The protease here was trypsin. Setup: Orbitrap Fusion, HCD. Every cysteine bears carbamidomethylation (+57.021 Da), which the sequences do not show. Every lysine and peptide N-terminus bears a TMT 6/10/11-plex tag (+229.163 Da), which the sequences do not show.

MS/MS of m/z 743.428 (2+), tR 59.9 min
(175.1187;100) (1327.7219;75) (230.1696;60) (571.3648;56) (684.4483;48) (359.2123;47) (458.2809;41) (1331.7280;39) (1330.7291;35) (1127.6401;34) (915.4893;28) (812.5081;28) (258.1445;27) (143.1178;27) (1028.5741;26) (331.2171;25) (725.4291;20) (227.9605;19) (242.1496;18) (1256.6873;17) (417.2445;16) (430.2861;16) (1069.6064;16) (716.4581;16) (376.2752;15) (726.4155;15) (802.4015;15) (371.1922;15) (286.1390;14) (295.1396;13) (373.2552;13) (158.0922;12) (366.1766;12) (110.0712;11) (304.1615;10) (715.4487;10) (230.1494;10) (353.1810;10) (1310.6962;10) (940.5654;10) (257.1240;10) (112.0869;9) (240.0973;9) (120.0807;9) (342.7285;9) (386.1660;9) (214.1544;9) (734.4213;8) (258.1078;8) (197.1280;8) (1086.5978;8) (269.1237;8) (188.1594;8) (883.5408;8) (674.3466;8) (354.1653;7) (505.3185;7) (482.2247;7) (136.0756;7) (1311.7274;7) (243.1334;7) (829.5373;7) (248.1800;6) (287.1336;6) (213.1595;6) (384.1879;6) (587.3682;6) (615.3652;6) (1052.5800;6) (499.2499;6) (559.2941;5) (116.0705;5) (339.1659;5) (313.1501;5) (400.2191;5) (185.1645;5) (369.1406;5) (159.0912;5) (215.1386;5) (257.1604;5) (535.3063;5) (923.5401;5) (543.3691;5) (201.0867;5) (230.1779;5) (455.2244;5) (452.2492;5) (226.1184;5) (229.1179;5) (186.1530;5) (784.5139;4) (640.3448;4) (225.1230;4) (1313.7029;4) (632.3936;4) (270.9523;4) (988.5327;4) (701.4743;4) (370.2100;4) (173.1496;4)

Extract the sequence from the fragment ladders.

The 2+ precursor at m/z 743.428 corresponds to a neutral mass of 1484.841 Da.

y fragments, read from the C-terminus, starting with one water and one proton (19.018):
y1 175.1187: +156.1009 = R
y2 304.1615: +129.0428 = E
y3 417.2445: +113.0830 = L/I
y5 674.3466: +257.1021 = a mass that would fit A + W, or C(+57.02) + P, or E + Q
y6 802.4015: +128.0549 = Q
y7 915.4893: +113.0878 = L/I
y8 1028.5741: +113.0848 = L/I
y9 1127.6401: +99.0660 = V
Last y ion to MH+: 358.21 = E with the terminal +229.16

Take a proton (1.007) as the start and read the b series from the N-terminus:
b1 359.2123: +358.2050 = E with the terminal +229.16
b2 458.2809: +99.0686 = V
b3 571.3648: +113.0839 = L/I
b4 684.4483: +113.0835 = L/I
b5 812.5081: +128.0598 = Q
b6 940.5654: +128.0573 = Q
b7 1069.6064: +129.0410 = E
b9 1311.7274: +242.1210 = a mass that would fit E + L/I, or N + Q
Gap from the last b ion to MH+ - H2O: 156.11 = R

We match the spectrum to EVILQQEIER, calculated mass 1484.840 Da. The masses do not tell L from I, so that choice is not read from the ladders.

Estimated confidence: high, 99%
Interpreted peaks:
ion	m/z
y1	175.12
y2	304.16
y3	417.24
y5	674.35
y6	802.40
y7	915.49
y8	1028.57
y9	1127.64
b1	359.21
b2	458.28
b3	571.36
b4	684.45
b5	812.51
b6	940.57
b7	1069.61
b9	1311.73
y1-NH3	158.09
y2-NH3	287.13
y3-NH3	400.22
b6-NH3	923.54
b7-NH3	1052.58
a1	331.22
a2	430.29
a3	543.37
a5	784.51
parent-H2O++	734.42
internal VI-CO	185.16
internal VI	213.16
internal LQ-CO	214.15
internal EI-CO	215.14
internal EI-H2O	225.12
internal QE-H2O	240.10
internal LQ	242.15
internal EI	243.13
internal QQ	257.12
internal QE	258.11
internal QEI-H2O	353.18
internal LQQ	370.21
internal QEI	371.19
internal QQE	386.17
internal LQQE	499.25
R-NH3 immonium	112.09
whole tag	230.17